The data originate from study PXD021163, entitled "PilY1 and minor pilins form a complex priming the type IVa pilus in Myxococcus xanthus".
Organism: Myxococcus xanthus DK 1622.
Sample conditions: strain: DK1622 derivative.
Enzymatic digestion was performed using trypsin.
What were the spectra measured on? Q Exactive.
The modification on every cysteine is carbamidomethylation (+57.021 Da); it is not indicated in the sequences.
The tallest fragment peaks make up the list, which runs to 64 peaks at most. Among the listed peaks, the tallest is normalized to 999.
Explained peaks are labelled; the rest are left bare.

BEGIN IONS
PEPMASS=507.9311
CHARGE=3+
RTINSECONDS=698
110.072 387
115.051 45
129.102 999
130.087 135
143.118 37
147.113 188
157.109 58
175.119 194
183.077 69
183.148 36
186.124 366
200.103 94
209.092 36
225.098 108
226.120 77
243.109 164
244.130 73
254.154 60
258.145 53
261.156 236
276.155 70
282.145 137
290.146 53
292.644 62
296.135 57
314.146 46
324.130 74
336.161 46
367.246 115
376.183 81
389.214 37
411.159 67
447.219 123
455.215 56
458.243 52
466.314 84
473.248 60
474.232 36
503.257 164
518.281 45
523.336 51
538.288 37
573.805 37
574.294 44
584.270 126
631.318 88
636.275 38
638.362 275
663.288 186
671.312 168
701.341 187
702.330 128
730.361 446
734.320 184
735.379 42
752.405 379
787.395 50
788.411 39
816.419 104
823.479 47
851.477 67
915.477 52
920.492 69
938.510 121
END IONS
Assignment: unidentified